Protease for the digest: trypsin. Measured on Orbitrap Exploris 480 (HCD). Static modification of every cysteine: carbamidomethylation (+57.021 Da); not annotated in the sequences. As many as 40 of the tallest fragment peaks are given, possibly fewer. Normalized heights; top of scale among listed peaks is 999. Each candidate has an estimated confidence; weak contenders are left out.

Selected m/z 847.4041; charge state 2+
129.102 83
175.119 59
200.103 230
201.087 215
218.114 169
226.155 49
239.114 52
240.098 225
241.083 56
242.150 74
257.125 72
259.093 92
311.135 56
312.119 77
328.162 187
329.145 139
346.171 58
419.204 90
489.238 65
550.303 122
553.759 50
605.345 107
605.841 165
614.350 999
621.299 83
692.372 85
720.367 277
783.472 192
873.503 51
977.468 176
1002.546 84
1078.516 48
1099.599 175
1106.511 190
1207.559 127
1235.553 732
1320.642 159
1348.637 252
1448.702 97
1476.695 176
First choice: RFDTTVQEEEIQQA [99%]
Mods: none
Theoretical neutral mass: 1692.7955 Da
Peptide ends: one end was not made by the enzyme
Interpreted peaks:
129.102 83 ?
175.119 59 ?
200.103 230 y2-H2O+
201.087 215 y2-NH3+
218.114 169 y2+
226.155 49 ?
239.114 52 ?
240.098 225 ?
241.083 56 int. EE-H2O
242.150 74 int. IQ
257.125 72 int. QQ
259.093 92 int. EE
311.135 56 ?
312.119 77 ?
328.162 187 y3-H2O+
329.145 139 y3-NH3+
346.171 58 y3+
419.204 90 b3+
489.238 65 b8++
550.303 122 ?
553.759 50 b9++
605.345 107 ?
605.841 165 ?
614.350 999 ?
621.299 83 b5+
692.372 85 a6+
720.367 277 b6+
783.472 192 ?
873.503 51 ?
977.468 176 b8+
1002.546 84 ?
1078.516 48 a9+
1099.599 175 ?
1106.511 190 b9+
1207.559 127 a10+
1235.553 732 b10+
1320.642 159 a11+
1348.637 252 b11+
1448.702 97 a12+
1476.695 176 b12+